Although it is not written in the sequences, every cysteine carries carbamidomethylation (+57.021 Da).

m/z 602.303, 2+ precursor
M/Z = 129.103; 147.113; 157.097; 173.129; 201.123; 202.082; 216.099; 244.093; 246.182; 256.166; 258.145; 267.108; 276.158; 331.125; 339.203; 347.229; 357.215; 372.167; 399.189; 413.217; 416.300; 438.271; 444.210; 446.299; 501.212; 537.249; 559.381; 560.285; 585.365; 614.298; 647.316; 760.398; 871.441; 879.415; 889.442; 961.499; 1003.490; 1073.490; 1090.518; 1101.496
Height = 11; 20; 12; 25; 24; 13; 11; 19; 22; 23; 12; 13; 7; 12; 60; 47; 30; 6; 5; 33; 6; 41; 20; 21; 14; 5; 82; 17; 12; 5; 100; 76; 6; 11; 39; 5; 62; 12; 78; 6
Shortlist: {"LSNEISFHEK": 0.99}
Chemical formula: C53H82N14O18
Cleavages seen: 9 of 9
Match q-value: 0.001
Taxon: Trichoplusia ni
Precursor neutral mass: 1202.591 Da
Stretches of unproven order: none
Assignments:
y1-H2O: 129.103
y1: 147.113
a2: 173.129
b2: 201.123
internal-SN: 202.082
internal-NE-CO: 216.099
internal-NE: 244.093
y2-H2O: 258.145
internal-HE: 267.108
y2: 276.158
internal-SNE: 331.125
internal-SFH: 372.167
y3: 413.217
b4: 444.210
internal-SFHE: 501.212
y9-NH3²⁺: 537.249
y4: 560.285
y5: 647.316
y6: 760.398
y7-H2O: 871.441
y7: 889.442
y8: 1003.490
y9-NH3: 1073.490
y9: 1090.518

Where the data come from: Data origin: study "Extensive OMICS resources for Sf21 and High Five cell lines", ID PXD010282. Species listed for the study: Spodoptera frugiperda and Trichoplusia ni. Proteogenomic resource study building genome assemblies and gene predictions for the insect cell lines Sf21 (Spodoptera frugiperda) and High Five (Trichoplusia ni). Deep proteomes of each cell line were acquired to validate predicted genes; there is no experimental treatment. Experimental condition: strain: High Five; material: cells; extract: tryptic peptides, high pH reversed-phase prefractionated; method: MaxQuant Andromeda peak list, HCD FTMS. Enzyme: trypsin. The peak lists were processed by MaxQuant, which moves fragments of known charge to their 1+ m/z.